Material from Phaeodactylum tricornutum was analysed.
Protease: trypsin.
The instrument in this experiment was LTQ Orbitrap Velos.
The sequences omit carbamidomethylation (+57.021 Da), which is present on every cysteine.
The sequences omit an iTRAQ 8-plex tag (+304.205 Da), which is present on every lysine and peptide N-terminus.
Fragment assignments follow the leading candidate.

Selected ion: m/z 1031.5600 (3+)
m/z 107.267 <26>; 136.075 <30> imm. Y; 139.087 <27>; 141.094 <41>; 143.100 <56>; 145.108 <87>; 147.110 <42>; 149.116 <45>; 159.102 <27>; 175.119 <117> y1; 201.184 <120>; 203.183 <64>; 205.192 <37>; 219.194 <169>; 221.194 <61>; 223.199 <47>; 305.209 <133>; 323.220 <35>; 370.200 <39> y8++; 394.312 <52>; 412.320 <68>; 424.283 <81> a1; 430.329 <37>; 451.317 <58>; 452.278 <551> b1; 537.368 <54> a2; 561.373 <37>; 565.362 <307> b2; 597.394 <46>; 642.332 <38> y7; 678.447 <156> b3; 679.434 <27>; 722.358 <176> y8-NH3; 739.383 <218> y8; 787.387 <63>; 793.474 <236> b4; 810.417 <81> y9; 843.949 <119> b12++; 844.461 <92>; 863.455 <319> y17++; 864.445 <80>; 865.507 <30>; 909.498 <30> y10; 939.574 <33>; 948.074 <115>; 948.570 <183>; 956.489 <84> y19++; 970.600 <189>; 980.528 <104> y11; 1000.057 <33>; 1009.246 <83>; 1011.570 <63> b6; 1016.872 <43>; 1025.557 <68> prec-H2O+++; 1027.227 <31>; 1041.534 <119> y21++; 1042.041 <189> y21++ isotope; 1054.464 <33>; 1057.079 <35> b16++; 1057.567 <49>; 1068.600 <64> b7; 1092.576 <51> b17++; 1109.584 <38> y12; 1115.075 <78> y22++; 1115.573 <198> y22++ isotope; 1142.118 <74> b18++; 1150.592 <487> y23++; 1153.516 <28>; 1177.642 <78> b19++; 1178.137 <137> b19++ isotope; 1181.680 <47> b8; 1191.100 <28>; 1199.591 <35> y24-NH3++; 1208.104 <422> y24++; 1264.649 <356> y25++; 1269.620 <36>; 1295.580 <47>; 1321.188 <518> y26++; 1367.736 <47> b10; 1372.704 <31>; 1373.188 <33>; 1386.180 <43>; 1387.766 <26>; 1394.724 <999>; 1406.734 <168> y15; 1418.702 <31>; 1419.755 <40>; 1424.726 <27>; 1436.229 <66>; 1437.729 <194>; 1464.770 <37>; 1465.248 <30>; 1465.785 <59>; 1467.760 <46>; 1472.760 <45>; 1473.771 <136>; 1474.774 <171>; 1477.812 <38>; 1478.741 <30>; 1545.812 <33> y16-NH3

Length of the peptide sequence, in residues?
27 residues in total.

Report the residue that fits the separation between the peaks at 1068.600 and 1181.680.
Observed 113.080, residue mass 113.084, matched to leucine or isoleucine (L/I).

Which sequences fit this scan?
FLIDAFGIGEYRPTVEAVAPPQGGGAR (very strong)

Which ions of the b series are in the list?
b1, b2, b3, b4, b6, b7, b8, b10, b12, b16, b17, b18 and b19.

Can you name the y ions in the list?
y1, y7, y8, y9, y10, y11, y12, y15, y17, y19, y21, y22, y23, y24, y25 and y26.

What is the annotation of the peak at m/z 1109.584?
The ion at m/z 1109.584 is y12, corresponding to the last 12 residues (EAVAPPQGGGAR), charge 1+.

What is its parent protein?
Derlin (PTTT1_LOCUS40711, A0A8J9SBS2), residues 222 to 248.